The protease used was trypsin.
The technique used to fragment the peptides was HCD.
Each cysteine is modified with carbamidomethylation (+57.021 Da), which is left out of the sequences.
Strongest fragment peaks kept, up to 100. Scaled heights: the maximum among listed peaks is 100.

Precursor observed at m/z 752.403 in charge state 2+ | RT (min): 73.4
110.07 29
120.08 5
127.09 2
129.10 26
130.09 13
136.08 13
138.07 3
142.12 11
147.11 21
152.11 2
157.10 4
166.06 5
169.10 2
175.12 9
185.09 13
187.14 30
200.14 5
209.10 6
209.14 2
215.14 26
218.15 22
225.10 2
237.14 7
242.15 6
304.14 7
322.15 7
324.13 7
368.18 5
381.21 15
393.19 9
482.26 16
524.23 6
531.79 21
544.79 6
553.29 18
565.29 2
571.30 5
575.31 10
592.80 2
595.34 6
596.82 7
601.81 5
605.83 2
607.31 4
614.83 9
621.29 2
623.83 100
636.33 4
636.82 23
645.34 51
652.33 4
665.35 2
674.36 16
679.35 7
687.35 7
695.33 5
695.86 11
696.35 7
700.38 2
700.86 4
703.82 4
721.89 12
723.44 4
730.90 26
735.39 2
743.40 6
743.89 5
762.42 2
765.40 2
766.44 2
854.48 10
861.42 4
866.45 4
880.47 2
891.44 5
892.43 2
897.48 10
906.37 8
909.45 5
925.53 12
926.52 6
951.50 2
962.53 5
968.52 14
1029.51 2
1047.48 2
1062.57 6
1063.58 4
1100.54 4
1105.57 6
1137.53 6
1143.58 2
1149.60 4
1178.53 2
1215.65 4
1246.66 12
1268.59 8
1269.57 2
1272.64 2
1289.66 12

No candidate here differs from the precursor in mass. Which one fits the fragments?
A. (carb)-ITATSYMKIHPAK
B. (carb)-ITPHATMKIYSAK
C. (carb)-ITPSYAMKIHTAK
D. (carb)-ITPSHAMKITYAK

(carb)-ITPSHAMKITYAK, option D.

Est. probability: 0.99
Labelled peaks:
110.07	Imm-H
129.10	a1
130.09	y1-NH3
136.08	Imm-Y
147.11	y1
157.10	b1
185.09	int. PS
187.14	int. IT-CO
200.14	y2-H2O
209.10	int. HA
215.14	int. IT
218.15	y2
225.10	int. SH
304.14	int. PSH-H2O
322.15	int. PSH
381.21	y3
393.19	int. PSHA
482.26	y4
524.23	int. PSHAM
531.79	y9^2+
553.29	b10-H2O^2+
575.31	y10^2+
595.34	y5
614.83	y11-H2O^2+
623.83	y11^2+
665.35	y12-H2O^2+
674.36	y12^2+
679.35	b12^2+
723.44	y6
743.40	prec-H2O^2+
743.89	prec-NH3^2+
854.48	y7
891.44	b8-H2O
892.43	b8-NH3
925.53	y8
1062.57	y9
1105.57	b10-H2O
1149.60	y10
1246.66	y11